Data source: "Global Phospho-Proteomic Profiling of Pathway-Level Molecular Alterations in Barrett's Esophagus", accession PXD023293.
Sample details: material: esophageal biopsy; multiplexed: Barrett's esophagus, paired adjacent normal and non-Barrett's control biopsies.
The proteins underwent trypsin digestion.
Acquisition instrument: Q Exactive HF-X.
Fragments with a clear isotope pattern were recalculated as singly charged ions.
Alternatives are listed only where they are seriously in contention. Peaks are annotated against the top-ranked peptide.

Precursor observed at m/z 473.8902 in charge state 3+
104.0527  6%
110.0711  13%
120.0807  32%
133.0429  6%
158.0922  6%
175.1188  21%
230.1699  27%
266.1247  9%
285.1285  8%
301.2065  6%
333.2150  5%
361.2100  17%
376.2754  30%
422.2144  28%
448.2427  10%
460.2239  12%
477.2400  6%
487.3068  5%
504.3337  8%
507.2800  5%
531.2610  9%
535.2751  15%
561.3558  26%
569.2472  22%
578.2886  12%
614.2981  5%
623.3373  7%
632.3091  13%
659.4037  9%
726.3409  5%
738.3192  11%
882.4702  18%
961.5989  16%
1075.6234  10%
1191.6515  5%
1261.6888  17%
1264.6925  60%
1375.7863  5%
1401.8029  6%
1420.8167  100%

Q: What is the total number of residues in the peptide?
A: Number of residues: 10.

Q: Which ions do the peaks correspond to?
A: 104.0527 imm. M, 120.0807 imm. F, 133.0429 imm. C(cam), 158.0922 y1-NH3, 175.1188 y1, 230.1699 cleaved tag, 301.2065 b1, 448.2427 b2, 477.2400 y4, 507.2800 a3, 535.2751 b3, 578.2886 y5, 738.3192 y6

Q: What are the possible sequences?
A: (tmt)-AM(ox)SFC(cam)TSQSR (confident)